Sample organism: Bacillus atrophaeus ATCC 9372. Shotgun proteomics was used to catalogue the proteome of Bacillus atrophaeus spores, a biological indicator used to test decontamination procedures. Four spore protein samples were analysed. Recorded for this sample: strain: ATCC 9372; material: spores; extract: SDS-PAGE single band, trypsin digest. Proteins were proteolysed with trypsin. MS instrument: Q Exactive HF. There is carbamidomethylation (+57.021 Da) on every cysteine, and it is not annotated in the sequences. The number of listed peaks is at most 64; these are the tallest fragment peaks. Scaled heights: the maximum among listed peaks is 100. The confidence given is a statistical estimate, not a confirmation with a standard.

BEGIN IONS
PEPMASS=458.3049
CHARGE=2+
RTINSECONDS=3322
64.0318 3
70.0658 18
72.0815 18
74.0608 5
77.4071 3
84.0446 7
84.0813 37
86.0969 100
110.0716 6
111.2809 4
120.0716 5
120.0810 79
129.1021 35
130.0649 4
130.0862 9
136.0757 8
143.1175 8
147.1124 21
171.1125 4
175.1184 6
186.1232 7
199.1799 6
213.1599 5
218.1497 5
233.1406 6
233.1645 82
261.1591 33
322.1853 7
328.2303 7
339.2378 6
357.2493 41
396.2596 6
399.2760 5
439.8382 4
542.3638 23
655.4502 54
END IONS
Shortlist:
1. FLIGKPLK	95%
Modified residues: none
Protein: Metabolite transporter (BATR1942_20890, A0ABM5M4J4)
Location: 8-15
Measured neutral mass: 914.595 Da
Order not shown by the fragments: F1-L2, G4-K5, P6-L7
Assignments:
- 86.0969: L/I immonium
- 233.1645: a2
- 120.0810: F immonium
- 655.4502: y6
- 357.2493: y3
- 84.0813: K-NH3 immonium
- 129.1021: y1-H2O
- 261.1591: b2
- 542.3638: y5
- 147.1124: y1
- 70.0658: P immonium
- 130.0862: y1-NH3
- 143.1175: int(IG-CO)
- 328.2303: y6^2+
- 186.1232: int(GK)
- 339.2378: y3-H2O
- 396.2596: int(IGKP)
- 171.1125: int(IG)